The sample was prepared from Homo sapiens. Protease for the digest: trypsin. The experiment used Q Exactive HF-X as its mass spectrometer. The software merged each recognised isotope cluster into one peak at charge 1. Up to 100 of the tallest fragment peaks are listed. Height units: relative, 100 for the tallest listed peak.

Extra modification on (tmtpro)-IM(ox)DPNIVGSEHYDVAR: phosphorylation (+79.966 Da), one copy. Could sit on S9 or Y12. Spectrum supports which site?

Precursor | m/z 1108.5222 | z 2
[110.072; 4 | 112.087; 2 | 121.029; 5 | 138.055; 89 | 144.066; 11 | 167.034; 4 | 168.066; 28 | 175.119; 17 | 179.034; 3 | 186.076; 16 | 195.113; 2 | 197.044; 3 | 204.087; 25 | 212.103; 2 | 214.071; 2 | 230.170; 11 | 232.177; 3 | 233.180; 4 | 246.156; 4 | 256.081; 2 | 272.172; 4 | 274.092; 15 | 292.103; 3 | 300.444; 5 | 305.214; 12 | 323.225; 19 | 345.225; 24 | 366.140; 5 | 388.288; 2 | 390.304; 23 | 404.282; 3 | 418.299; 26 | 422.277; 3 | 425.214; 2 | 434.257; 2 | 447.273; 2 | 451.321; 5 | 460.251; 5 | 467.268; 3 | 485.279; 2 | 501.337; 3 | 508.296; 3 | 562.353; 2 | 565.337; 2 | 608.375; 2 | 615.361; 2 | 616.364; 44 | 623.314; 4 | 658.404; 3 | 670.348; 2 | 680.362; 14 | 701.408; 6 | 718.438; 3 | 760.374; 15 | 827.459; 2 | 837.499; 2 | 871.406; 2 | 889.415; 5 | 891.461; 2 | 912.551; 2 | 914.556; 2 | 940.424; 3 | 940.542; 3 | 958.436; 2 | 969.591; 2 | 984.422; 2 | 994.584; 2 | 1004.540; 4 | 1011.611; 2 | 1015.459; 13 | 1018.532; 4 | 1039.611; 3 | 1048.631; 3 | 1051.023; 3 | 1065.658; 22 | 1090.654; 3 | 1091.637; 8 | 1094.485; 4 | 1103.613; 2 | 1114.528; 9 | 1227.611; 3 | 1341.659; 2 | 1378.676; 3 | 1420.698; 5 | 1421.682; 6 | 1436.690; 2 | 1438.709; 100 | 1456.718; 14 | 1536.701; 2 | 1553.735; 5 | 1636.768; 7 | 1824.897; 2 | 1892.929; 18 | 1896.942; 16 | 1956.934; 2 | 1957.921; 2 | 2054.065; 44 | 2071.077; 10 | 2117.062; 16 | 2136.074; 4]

The fragment evidence, y5 at 623.314, y6 at 760.374 and y7 at 889.415, agrees with S9 but not with Y12. site: S9 | peptide: (tmtpro)-IM(ox)DPNIVGS(ph)EHYDVAR.

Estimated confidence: very strong
Annotation:
- y1, 175.119
- y2, 246.156
- y3, 345.225
- y4, 460.251
- y5, 623.314
- y6, 760.374
- y7, 889.415
- y13, 1536.701
- b1, 418.299
- b2, 565.337
- b3, 680.362
- b5, 891.461
- b6, 1004.540
- b7, 1103.613
- y7-H2O, 871.406
- y8-H3PO4, 958.436
- y9-H3PO4, 1015.459
- y10-H3PO4, 1114.528
- y11-H3PO4, 1227.611
- y12-H3PO4, 1341.659
- y13-H3PO4, 1438.709
- y14-H3PO4, 1553.735
- b2-CH4SO, 501.337
- b3-CH4SO, 616.364
- b5-CH4SO, 827.459
- b6-CH4SO, 940.542
- b7-CH4SO, 1039.611
- a1, 390.304
- imm(H), 110.072
- imm(R-NH3), 112.087
- tag ion, 305.214